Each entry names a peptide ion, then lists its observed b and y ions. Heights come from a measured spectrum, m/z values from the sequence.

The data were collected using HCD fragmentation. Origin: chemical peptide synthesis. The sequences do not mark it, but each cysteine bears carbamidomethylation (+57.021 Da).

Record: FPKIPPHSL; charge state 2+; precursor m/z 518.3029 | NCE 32
110.071 (Intensität 2000) [immonium H]
132.102 (Intensität 3701) [y1]
219.134 (Intensität 1000) [y2]
245.128 (Intensität 1300) [b2]
292.184 (Intensität 400) [b5(2+)]
356.193 (Intensität 800) [y3]
373.223 (Intensität 1700) [b3]
409.240 (Intensität 1300) [b7(2+)]
444.769 (Intensität 2800) [y8(2+)]
452.756 (Intensität 1300) [b8(2+)]
453.246 (Intensität 1500) [y4]
486.307 (Intensität 2300) [b4]
550.298 (Intensität 10000) [y5]
663.382 (Intensität 1801) [y6]
791.477 (Intensität 1300) [y7]
888.530 (Intensität 700) [y8]
904.504 (Intensität 600) [b8]

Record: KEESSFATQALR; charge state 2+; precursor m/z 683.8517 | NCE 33
175.119 (Intensität 4463) [y1]
258.145 (Intensität 2154) [b2]
288.203 (Intensität 923) [y2]
359.240 (Intensität 1385) [y3]
387.187 (Intensität 1692) [b3]
474.219 (Intensität 1077) [b4]
487.299 (Intensität 1385) [y4]
561.251 (Intensität 616) [b5]
588.346 (Intensität 3231) [y5]
659.383 (Intensität 5387) [y6]
708.320 (Intensität 462) [b6]
779.357 (Intensität 462) [b7]
806.452 (Intensität 4617) [y7]
880.405 (Intensität 308) [b8]
893.484 (Intensität 4925) [y8]
980.516 (Intensität 7077) [y9]
1008.463 (Intensität 154) [b9]
1109.559 (Intensität 10000) [y10]
1238.601 (Intensität 7693) [y11]

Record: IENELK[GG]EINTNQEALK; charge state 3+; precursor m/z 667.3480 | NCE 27
147.113 (Intensität 2000) [y1]
243.134 (Intensität 8701) [b2]
260.197 (Intensität 1300) [y2]
331.234 (Intensität 1700) [y3]
351.693 (Intensität 100) [y6(2+)]
357.177 (Intensität 3401) [b3]
402.217 (Intensität 400) [y7(2+)]
421.224 (Intensität 200) [b6(2+)]
459.238 (Intensität 400) [y8(2+)]
460.277 (Intensität 1300) [y4]
485.746 (Intensität 500) [b7(2+)]
486.219 (Intensität 2600) [b4]
515.780 (Intensität 300) [y9(2+)]
542.288 (Intensität 300) [b8(2+)]
588.335 (Intensität 1500) [y5]
599.304 (Intensität 2700) [b5]
649.833 (Intensität 200) [b10(2+)]
701.370 (Intensität 4399) [y11(2+)]
702.378 (Intensität 3999) [y6]
757.912 (Intensität 3701) [y12(2+)]
770.884 (Intensität 200) [b12(2+)]
803.426 (Intensität 5200) [y7]
822.434 (Intensität 1700) [y13(2+)]
841.441 (Intensität 1899) [b6]
879.455 (Intensität 6001) [y14(2+)]
917.469 (Intensität 10000) [y8]
927.466 (Intensität 300) [b15(2+)]
943.976 (Intensität 2500) [y15(2+)]
970.484 (Intensität 2300) [b7]
1030.553 (Intensität 3201) [y9]
1083.568 (Intensität 500) [b8]
1159.595 (Intensität 4299) [y10]
1197.611 (Intensität 100) [b9]
1401.733 (Intensität 1000) [y11]
1514.817 (Intensität 200) [y12]

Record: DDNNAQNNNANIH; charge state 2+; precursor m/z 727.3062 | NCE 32
156.077 (Intensität 10000) [y1]
231.061 (Intensität 1200) [b2]
269.161 (Intensität 1700) [y2]
345.104 (Intensität 1500) [b3]
383.204 (Intensität 2600) [y3]
454.241 (Intensität 1899) [y4]
530.184 (Intensität 3000) [b5]
568.284 (Intensität 1300) [y5]
682.327 (Intensität 1700) [y6]
796.370 (Intensität 3201) [y7]
924.428 (Intensität 1300) [y8]
995.465 (Intensität 2000) [y9]

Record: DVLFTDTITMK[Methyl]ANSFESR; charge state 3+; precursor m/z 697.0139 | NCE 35
175.119 (Intensität 2200) [y1]
215.103 (Intensität 9302) [b2]
262.151 (Intensität 3899) [y2]
328.187 (Intensität 2800) [b3]
476.746 (Intensität 800) [y8(2+)]
542.266 (Intensität 1200) [y9(2+)]
592.790 (Intensität 4199) [y10(2+)]
649.332 (Intensität 2100) [y11(2+)]
699.856 (Intensität 6201) [y12(2+)]
739.337 (Intensität 1100) [y6]
757.369 (Intensität 4099) [y13(2+)]
807.893 (Intensität 9102) [y14(2+)]
810.374 (Intensität 5298) [y7]
881.427 (Intensität 10000) [y15(2+)]
937.969 (Intensität 5698) [y16(2+)]
952.485 (Intensität 3899) [y8]
1083.525 (Intensität 2300) [y9]
1184.573 (Intensität 5698) [y10]

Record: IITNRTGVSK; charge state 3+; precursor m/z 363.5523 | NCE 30
147.113 (Intensität 3101) [y1]
227.175 (Intensität 600) [b2]
234.145 (Intensität 3799) [y2]
381.217 (Intensität 700) [y7(2+)]
431.741 (Intensität 10000) [y8(2+)]
488.283 (Intensität 3799) [y9(2+)]
761.426 (Intensität 1100) [y7]
862.474 (Intensität 2000) [y8]

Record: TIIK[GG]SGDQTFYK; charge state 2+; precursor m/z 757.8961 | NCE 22
147.113 (Intensität 900) [y1]
215.139 (Intensität 2500) [b2]
310.176 (Intensität 900) [y2]
328.223 (Intensität 1000) [b3]
457.245 (Intensität 500) [y3]
558.292 (Intensität 500) [y4]
570.361 (Intensität 2600) [b4]
594.288 (Intensität 2300) [y9(2+)]
650.830 (Intensität 10000) [y10(2+)]
657.393 (Intensität 500) [b5]
686.351 (Intensität 600) [y5]
707.372 (Intensität 600) [y11(2+)]
829.441 (Intensität 500) [b7]
858.399 (Intensität 2000) [y7]
945.431 (Intensität 6299) [y8]
957.500 (Intensität 300) [b8]
1058.548 (Intensität 300) [b9]
1187.569 (Intensität 3201) [y9]
1205.616 (Intensität 600) [b10]
1300.653 (Intensität 1700) [y10]
1368.679 (Intensität 600) [b11]

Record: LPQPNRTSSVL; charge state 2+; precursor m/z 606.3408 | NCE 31
132.102 (Intensität 500) [y1]
211.144 (Intensität 800) [b2]
231.170 (Intensität 300) [y2]
339.203 (Intensität 600) [b3]
437.243 (Intensität 600) [y8(2+)]
491.259 (Intensität 500) [b9(2+)]
540.793 (Intensität 500) [b10(2+)]
549.799 (Intensität 4199) [y10(2+)]
550.298 (Intensität 1500) [b5]
776.426 (Intensität 200) [y7]
873.479 (Intensität 10000) [y8]
894.479 (Intensität 200) [b8]
981.511 (Intensität 500) [b9]
1001.537 (Intensität 2100) [y9]
1080.580 (Intensität 300) [b10]
1098.590 (Intensität 800) [y10]

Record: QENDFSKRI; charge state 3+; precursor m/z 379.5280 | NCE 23
132.102 (Intensität 1183) [y1]
252.169 (Intensität 1505) [y4(2+)]
258.108 (Intensität 323) [b2]
288.203 (Intensität 1183) [y2]
325.703 (Intensität 8066) [y5(2+)]
383.216 (Intensität 4409) [y6(2+)]
416.298 (Intensität 1827) [y3]
440.238 (Intensität 10000) [y7(2+)]
487.178 (Intensität 538) [b4]
503.241 (Intensität 753) [b8(2+)]
503.330 (Intensität 4302) [y4]
504.759 (Intensität 3118) [y8(2+)]
650.398 (Intensität 1505) [y5]
765.425 (Intensität 430) [y6]